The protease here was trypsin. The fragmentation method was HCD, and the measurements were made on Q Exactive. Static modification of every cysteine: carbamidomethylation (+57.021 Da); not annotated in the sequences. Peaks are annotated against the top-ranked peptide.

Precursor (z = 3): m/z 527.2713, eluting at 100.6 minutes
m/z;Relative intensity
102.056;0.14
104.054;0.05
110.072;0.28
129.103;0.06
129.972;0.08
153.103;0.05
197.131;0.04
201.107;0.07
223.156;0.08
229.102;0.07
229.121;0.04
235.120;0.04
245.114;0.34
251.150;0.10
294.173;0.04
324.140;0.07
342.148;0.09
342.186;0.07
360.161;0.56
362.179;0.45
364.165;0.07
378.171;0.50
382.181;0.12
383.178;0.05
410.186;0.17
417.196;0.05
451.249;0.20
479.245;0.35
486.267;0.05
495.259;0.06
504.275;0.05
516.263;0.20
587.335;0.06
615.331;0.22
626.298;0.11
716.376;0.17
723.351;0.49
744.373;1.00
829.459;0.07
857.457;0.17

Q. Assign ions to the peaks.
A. 245.114 = y2, 495.259 = y4, 626.298 = y5, 723.351 = y6, 362.179 = y6^2, 417.196 = b3, 516.263 = b4, 615.331 = b5, 744.373 = b6, 857.457 = b7, 364.165 = y3-H2O, 716.376 = y12-NH3^2, 587.335 = a5, 829.459 = a7, 201.107 = int. PM-CO, 223.156 = int. LH-CO, 229.102 = int. PM, 229.121 = int. EV, 235.120 = int. HP, 251.150 = int. LH, 342.186 = int. LPM, 479.245 = int. PMLH, 102.056 = imm. E, 104.054 = imm. M, 110.072 = imm. H

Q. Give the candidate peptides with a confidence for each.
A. {"MREVVELPMLHPE": "99%"}

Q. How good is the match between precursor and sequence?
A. Theoretical m/z 527.2705; mass error +1.4 ppm.

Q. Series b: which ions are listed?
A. b3, b4, b5, b6 and b7.

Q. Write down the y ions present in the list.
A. y2, y4, y5 and y6.